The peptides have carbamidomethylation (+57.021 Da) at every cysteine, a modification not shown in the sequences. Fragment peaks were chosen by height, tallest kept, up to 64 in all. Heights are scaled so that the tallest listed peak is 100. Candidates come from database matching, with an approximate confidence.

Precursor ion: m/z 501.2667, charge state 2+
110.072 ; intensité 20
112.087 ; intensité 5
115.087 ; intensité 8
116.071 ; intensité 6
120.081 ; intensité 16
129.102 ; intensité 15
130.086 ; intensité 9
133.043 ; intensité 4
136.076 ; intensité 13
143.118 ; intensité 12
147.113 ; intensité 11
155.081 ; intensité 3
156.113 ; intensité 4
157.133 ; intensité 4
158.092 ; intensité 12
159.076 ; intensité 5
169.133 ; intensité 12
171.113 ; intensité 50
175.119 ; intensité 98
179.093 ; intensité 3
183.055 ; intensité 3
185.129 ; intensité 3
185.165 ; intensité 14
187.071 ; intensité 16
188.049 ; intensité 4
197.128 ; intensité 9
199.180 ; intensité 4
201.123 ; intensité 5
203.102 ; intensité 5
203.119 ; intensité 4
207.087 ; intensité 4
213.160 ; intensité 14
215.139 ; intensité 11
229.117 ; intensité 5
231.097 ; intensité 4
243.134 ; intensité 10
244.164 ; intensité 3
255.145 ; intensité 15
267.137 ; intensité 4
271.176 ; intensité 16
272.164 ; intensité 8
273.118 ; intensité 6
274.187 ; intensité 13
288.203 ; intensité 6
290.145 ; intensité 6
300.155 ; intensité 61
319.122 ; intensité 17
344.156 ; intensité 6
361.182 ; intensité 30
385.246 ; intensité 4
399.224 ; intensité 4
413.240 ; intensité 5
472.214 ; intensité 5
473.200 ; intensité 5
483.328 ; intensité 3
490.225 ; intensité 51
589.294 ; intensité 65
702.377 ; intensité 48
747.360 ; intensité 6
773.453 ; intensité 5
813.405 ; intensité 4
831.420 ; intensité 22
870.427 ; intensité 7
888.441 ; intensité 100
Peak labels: R-NH3 immonium (112.087), a2 (143.118), y1-NH3 (158.092), int. GE-CO (159.076), b2 (171.113), y1 (175.119), int. LV-CO (185.165), int. GE (187.071), int. VE-CO (201.123), int. LV (213.160), int. EL-CO (215.139), int. VE (229.117), int. EL (243.134), a3 (272.164), y2-NH3 (273.118), y2 (290.145), b3 (300.155), y3-NH3 (344.156), y3 (361.182), a4 (385.246), int. GELV (399.224), b4 (413.240), y4-H2O (472.214), y4-NH3 (473.200), y4 (490.225), y5 (589.294), y6 (702.377), y7-H2O (813.405), y7 (831.420), y8-H2O (870.427), y8 (888.441)
Top candidate: IGELVEADR
Match confidence: confident, 99%
Lower-ranked matches: -
Modifications: none
Formula: C42H72N12O16
Precursor error: -0.1 ppm
Share of listed intensity explained: 73%
Backbone bonds with an ion: 8 of 8
Protein: Cytochrome b5 (LOC118263112, A0A2H1VTT2)
Protein's organism: Spodoptera frugiperda
Measured neutral mass: 1000.519 Da
Order not fixed by the main ion series: none

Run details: The study covers Spodoptera frugiperda and Trichoplusia ni. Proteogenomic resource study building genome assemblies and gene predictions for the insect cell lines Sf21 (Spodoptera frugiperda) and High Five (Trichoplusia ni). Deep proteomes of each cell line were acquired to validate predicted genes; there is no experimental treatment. The sample: strain: Sf21; material: cells; extract: tryptic peptides, high pH reversed-phase prefractionated; method: MaxQuant Andromeda peak list, HCD FTMS. Enzyme: trypsin. Processing: isotope clusters collapsed and converted to charge 1; other peaks left as measured.